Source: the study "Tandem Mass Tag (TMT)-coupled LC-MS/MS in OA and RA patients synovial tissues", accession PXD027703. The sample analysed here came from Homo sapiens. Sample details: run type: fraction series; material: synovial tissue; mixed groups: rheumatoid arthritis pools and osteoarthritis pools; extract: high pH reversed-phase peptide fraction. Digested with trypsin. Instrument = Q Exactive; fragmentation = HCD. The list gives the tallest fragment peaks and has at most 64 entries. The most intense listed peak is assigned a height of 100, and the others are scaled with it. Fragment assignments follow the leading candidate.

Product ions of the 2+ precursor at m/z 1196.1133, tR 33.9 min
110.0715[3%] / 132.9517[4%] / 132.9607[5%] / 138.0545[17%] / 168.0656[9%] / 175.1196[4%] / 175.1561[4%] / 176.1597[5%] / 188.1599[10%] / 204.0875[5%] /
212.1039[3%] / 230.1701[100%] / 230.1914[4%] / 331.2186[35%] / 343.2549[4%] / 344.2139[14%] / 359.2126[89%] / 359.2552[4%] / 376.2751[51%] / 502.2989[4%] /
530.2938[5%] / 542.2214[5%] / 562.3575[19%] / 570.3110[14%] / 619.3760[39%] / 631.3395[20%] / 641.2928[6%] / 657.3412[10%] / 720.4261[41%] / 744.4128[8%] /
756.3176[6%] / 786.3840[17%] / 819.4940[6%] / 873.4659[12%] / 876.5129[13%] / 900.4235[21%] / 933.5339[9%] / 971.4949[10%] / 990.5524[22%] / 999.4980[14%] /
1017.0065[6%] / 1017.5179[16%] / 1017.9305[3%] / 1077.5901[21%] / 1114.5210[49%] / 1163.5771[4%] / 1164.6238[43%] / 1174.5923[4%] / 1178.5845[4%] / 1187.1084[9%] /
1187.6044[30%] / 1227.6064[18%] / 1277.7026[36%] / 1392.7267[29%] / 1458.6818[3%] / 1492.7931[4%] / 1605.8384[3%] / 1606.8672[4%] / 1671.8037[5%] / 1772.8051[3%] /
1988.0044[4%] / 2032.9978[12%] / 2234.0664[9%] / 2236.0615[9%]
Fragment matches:
mz,ion
230.1701,whole tag
359.2126,b1
376.2751,y1
1114.5210,b8
1164.6238,y10
720.4261,y4
619.3760,y3
1277.7026,y11
331.2186,a1
1187.6044,precursor-NH3 2+
1392.7267,y12
990.5524,y8
1077.5901,y9
900.4235,b6
562.3575,y2
1227.6064,b9
786.3840,b5
999.4980,b7
570.3110,b3
876.5129,y6
2032.9978,y18
971.4949,a7
657.3412,b4
1187.1084,precursor-H2O 2+
933.5339,y7
819.4940,y5
1017.0065,y18 2+
641.2928,int. PNSENV
530.2938,y9-H2O 2+
542.2214,int. PNSEN
1671.8037,b15
359.2552,y1-NH3
1605.8384,y14
212.1039,int. PN
1458.6818,b12
Ranking:
1. [TMT6plex]-EPNSENVDISSGGGVTGWK[TMT6plex] (high)
Mods: a TMT 6/10/11-plex tag on the N-terminus and a TMT 6/10/11-plex tag on K19; Calculated mass: 2390.2120 Da; Cleavages seen: 17 of 18; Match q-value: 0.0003; Protein match: Ras-related protein Rab-10 (RAB10, P61026); Position in protein: 178-196; Species: Homo sapiens; Measured neutral mass: 2390.212 Da; Residues the ladder does not order: P2-N3